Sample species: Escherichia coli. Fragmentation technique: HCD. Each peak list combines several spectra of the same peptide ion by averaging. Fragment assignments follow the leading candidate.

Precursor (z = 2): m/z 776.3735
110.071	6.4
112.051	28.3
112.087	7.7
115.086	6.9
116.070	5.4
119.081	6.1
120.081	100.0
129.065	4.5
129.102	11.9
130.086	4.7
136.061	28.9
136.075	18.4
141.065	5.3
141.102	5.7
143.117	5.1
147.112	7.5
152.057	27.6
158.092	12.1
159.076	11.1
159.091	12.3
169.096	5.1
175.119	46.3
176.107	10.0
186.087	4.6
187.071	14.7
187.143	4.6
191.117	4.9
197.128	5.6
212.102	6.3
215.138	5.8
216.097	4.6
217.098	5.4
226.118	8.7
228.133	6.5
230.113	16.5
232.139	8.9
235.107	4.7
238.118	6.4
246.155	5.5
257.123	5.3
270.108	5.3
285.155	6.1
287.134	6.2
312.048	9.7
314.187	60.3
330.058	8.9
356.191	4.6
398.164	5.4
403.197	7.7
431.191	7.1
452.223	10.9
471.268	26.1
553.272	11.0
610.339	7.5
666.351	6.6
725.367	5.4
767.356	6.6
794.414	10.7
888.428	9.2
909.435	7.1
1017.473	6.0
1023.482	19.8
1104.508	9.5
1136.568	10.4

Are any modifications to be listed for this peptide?
None to report.

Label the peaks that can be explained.
y1 +R = 175.119, y2 +G = 232.139, y4 +GY = 452.223, y5 +T = 553.272, y6 +L = 666.351, y7 +Q = 794.414, y8 +D = 909.435, y9 +N = 1023.482, y10 +I = 1136.568, b2 +GE = 187.071, y1-NH3 = 158.092, b3-H2O = 270.108, b4-H2O = 398.164, a2 = 159.076, int QIN = 356.191, imm. R-NH3 = 112.087, imm. Y = 136.075

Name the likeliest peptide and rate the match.
GETQINDQLTGYGR
Assignment confidence: 0.99

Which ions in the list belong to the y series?
y1, y2, y4, y5, y6, y7, y8, y9 and y10.